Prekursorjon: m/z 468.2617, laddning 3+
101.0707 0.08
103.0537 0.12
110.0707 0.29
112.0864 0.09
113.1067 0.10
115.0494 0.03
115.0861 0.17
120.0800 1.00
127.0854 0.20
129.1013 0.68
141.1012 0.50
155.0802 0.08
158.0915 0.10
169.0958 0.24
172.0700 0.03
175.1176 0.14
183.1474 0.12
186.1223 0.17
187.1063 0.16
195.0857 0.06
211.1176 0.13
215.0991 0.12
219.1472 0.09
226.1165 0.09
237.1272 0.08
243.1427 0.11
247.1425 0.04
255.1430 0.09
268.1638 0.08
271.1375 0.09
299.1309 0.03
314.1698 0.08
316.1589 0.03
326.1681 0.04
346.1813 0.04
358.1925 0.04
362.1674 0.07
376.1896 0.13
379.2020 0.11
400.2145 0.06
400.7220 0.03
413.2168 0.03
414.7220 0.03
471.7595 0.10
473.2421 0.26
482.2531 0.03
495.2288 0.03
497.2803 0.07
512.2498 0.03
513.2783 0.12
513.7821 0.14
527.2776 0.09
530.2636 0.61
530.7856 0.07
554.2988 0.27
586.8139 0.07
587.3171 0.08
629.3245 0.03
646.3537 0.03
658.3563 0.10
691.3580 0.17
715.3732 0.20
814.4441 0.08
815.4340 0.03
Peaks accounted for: y1 at 175.1176, y4 at 376.1896, y5 at 473.2421, y5 2+ at 237.1272, y6 at 530.2636, y7 at 658.3563, b3 at 400.2145, b5 at 646.3537, y1-NH3 at 158.0915, y6-H2O at 512.2498, b2-NH3 at 268.1638, b4-NH3 at 482.2531, b5-NH3 at 629.3245, int GPGS at 299.1309, int VDV at 314.1698, int DVF at 362.1674, imm R-NH3 at 112.0864, imm F at 120.0800
Best candidate: K(cam)VDVFVKGPGSGR (confidence 0.40) / (cam)-KVDVFVKGPGSGR (confidence 0.25) / KVDVFVK(cam)GPGSGR (confidence 0.10)
Too few site-determining ions to place the modification firmly.

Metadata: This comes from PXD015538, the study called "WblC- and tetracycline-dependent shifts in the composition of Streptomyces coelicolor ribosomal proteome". Source organism: Streptomyces coelicolor A3(2). Recorded for this sample: strain: A3(2); material: 70S ribosome fraction; genotype: wild type; treatment: untreated. Digestion enzyme: trypsin. Acquired on Q Exactive with HCD.